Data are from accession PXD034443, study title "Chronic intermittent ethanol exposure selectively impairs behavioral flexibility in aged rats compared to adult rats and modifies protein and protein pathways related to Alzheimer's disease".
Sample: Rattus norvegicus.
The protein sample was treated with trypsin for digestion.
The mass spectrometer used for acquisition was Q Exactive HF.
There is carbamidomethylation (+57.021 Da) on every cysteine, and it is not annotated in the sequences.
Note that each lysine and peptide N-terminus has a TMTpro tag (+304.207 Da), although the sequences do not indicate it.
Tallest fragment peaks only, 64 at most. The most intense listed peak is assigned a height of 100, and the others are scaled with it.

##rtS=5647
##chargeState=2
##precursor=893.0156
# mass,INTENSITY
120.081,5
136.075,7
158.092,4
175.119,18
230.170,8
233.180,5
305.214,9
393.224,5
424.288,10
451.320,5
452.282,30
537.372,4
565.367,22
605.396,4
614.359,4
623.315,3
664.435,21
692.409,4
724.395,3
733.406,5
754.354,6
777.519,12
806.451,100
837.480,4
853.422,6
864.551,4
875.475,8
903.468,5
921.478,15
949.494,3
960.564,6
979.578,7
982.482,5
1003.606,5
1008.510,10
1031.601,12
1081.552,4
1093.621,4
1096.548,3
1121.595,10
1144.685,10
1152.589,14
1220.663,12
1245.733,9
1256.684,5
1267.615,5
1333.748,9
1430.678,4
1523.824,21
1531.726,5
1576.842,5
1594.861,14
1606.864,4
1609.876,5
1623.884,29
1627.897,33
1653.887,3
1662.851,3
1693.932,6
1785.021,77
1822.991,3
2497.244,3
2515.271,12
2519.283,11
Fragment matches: 175.119 y1, 692.409 y5, 806.451 y6, 921.478 y7, 1008.510 y8, 1121.595 y9, 1220.663 y10, 1333.748 y11, 452.282 b1, 565.367 b2, 664.435 b3, 777.519 b4, 864.551 b5, 979.578 b6, 1093.621 b7, 1256.684 b8, 158.092 y1-NH3, 424.288 a1, 537.372 a2, 1785.021 prec, 120.081 F immonium, 136.075 Y immonium, 305.214 cleaved tag
Top candidate: FIVLSN(deam)NYLQIR, almost certain
PTMs: deamidation on N6
Molecular formula: C77[13C]7H134N18[15N]2O22
Cleavages seen: 9 of 11
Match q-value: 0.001
Protein match: Neural cell adhesion molecule 1 (Ncam1, P13596)
Order taken from the database: L9-I11